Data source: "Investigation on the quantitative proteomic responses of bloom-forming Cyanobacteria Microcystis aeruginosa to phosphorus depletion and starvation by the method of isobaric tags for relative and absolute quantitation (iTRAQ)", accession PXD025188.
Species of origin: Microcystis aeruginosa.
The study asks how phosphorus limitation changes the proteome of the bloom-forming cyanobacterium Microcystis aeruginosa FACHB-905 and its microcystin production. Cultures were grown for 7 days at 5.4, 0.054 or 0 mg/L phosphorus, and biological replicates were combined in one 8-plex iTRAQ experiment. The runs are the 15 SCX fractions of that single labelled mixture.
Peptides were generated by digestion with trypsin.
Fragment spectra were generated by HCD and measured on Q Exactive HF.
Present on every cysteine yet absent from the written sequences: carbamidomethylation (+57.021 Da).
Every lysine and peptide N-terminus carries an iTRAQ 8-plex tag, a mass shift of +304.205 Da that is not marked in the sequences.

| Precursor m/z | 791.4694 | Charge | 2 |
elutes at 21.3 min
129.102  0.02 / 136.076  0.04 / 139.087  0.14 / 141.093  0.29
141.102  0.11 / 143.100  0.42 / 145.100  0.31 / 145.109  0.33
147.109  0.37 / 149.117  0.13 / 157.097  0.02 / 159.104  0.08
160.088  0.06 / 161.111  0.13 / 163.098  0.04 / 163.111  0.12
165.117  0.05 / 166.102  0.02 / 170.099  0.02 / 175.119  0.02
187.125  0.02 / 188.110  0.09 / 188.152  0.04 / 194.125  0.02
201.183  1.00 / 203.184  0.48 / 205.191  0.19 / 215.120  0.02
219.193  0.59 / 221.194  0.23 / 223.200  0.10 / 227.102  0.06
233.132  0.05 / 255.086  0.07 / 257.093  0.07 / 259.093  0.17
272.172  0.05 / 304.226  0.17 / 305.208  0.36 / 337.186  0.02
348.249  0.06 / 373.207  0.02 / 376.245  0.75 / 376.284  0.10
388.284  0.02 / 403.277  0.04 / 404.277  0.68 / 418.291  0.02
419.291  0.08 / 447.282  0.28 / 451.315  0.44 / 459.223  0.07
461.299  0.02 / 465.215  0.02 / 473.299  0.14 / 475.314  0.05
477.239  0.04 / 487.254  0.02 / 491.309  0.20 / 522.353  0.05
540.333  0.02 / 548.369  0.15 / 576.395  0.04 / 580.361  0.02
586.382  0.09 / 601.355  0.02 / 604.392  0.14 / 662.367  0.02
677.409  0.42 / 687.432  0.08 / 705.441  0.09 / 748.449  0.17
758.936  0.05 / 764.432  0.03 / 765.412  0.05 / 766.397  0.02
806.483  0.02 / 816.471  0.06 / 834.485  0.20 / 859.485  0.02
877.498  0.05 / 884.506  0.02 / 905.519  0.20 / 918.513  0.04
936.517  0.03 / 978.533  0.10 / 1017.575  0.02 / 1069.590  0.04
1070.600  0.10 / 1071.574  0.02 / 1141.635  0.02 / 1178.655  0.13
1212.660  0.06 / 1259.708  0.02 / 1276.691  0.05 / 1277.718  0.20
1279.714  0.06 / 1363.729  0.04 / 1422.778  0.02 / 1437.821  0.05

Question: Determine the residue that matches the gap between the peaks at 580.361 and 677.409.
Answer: Observed 97.048, residue mass 97.053, matched to proline (P).

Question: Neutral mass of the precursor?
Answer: Computed: 1580.924 Da. Method: (m/z − 1.00728) × 2.

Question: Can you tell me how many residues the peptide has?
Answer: Residues: 9.

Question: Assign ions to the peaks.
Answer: 451.315 = y1, 580.361 = y2, 677.409 = y3, 748.449 = y4, 877.498 = y5, 978.533 = y6, 1178.655 = y8, 404.277 = b1, 491.309 = b2, 604.392 = b3, 705.441 = b4, 834.485 = b5, 905.519 = b6, 859.485 = y5-H2O, 473.299 = b2-H2O, 586.382 = b3-H2O, 687.432 = b4-H2O, 816.471 = b5-H2O, 376.284 = a1, 576.395 = a3, 806.483 = a5, 305.208 = tag ion

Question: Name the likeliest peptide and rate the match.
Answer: VSLTEAPEK, probability 0.99

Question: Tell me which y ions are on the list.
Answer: y1, y2, y3, y4, y5, y6 and y8.

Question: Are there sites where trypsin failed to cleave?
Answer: None present.